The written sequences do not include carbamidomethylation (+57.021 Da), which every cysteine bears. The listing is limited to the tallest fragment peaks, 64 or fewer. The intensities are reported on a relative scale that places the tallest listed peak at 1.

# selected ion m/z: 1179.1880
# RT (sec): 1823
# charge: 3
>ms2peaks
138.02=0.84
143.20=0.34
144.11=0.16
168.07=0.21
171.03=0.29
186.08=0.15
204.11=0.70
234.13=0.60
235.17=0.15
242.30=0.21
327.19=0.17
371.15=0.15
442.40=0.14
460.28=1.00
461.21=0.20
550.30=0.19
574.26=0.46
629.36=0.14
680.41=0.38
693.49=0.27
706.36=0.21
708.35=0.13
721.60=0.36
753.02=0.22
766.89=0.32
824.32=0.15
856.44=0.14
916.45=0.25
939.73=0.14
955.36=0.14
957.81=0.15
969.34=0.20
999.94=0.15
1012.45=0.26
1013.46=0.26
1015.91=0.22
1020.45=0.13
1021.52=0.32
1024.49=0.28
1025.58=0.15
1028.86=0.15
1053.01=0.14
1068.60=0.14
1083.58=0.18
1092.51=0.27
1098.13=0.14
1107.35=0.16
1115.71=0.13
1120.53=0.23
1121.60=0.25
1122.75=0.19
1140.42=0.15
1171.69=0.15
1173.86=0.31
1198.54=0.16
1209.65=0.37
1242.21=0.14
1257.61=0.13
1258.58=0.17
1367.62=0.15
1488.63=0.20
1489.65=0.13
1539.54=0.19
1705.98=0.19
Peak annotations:
m/z 234.13: y2 +SK
m/z 460.28: y4 +PE
m/z 574.26: y5 +N
m/z 721.60: y6 +F
m/z 955.36: y8 +PH
m/z 1012.45: y9 +G
m/z 1083.58: y10 +A
m/z 1488.63: y14
m/z 916.45: y17++ +NTQ
m/z 1140.42: y21++
m/z 171.03: b2 +GL
m/z 242.30: b3 +A
m/z 371.15: b4 +E
m/z 680.41: b7 +GDH
m/z 1021.52: b10 +GFH
m/z 1120.53: b11 +V
m/z 1257.61: b12 +H
m/z 629.36: b12++
m/z 693.49: b13++ +Q
m/z 766.89: b14++ +F
m/z 1024.49: b19++
m/z 1053.01: b20++ +G
m/z 1367.62: b13-H2O
m/z 143.20: a2
m/z 856.44: a9
m/z 1092.51: a11
m/z 1015.91: b19-NH3++ or b19-H2O++
m/z 461.21: y4 13C
m/z 1489.65: y14 13C
Best hit: GLAEGDHGFHVHQFGDNTQGCTSAGPHFNPESK
Confidence in the match: very strong, 99%
Modifications: only the fixed ones; Elemental formula: C151H215N47O51S; Theoretical neutral mass: 3534.5396 Da; Matched intensity: 52%; Bond coverage: 19 of 32; Species: Sus scrofa; Stretches of unproven order: G1-L2, G5-H7, G8-H10, G15-D16, N17-Q19, C21-S23, P26-H27, P30-E31, S32-K33

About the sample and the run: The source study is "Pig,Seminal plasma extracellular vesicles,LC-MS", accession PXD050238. organism=Sus scrofa domesticus. The sample: strain: Yorkshire; material: seminal plasma extracellular vesicles; extract: ultracentrifugation-isolated vesicles, urea lysis, FASP trypsin digest. Digestion protease: trypsin. The instrument in this experiment was Orbitrap Fusion; ions were fragmented by HCD. Low-resolution MS/MS; allow 0.5 m/z on fragment masses.